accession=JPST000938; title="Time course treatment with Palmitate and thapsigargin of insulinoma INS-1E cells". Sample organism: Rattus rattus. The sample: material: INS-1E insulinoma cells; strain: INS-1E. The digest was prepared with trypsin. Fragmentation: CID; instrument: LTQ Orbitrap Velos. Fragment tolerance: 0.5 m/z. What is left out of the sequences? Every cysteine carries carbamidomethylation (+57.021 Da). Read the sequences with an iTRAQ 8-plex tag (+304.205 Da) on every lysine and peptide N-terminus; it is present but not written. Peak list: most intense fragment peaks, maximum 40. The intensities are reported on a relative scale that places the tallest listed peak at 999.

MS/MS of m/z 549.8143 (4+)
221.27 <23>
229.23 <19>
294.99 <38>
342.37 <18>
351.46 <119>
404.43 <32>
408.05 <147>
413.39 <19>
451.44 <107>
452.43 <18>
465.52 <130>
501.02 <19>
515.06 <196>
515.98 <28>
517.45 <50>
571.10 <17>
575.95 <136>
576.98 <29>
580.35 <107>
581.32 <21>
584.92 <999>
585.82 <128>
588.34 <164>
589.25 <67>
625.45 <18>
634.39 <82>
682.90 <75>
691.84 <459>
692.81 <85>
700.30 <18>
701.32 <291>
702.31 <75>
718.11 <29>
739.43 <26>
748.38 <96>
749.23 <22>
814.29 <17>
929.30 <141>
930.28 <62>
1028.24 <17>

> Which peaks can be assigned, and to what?
451.44 [y1] | 580.35 [y2] | 584.92 [y7++] | 634.39 [y8++] | 691.84 [y9++] | 748.38 [y10++] | 404.43 [b1] | 517.45 [b2] | 588.34 [b3] | 701.32 [b4] | 351.46 [b4++] | 408.05 [b5++] | 465.52 [b6++] | 515.06 [b7++] | 575.95 [y7-H2O++] | 682.90 [y9-H2O++] | 739.43 [y10-H2O++] | 452.43 [y1 isotope] | 581.32 [y2 isotope] | 589.25 [b3 isotope] | 702.31 [b4 isotope]

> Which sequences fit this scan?
VLALLDVPDM[+15.9949]TQEK
Confidence: very strong

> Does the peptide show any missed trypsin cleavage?
No missed sites.

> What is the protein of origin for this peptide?
Golgi-resident adenosine 3',5'-bisphosphate 3'-phosphatase (Bpnt2, D4AD37, Rattus norvegicus), residues 271 to 284.

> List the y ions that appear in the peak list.
y1, y2, y7, y8, y9 and y10.

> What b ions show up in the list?
b1, b2, b3, b4, b5, b6 and b7.